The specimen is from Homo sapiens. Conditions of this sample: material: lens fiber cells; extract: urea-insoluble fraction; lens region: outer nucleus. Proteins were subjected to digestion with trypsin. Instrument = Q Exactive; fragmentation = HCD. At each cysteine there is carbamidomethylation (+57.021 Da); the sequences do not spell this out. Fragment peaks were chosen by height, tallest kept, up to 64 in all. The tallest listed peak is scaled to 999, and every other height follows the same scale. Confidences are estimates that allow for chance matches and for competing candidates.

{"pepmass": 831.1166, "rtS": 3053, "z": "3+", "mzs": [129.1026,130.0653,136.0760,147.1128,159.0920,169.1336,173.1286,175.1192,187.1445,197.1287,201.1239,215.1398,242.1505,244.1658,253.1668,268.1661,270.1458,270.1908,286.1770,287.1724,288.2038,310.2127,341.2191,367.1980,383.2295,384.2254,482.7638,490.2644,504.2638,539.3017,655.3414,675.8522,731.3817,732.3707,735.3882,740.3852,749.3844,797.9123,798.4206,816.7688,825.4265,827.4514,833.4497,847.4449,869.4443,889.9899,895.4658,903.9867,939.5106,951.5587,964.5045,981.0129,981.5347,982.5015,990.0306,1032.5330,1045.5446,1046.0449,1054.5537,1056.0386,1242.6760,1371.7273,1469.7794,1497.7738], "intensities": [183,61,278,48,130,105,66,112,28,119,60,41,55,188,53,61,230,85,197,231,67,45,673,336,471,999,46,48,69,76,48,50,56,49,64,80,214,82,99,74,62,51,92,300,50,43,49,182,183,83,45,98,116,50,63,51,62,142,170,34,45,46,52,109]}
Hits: no confident match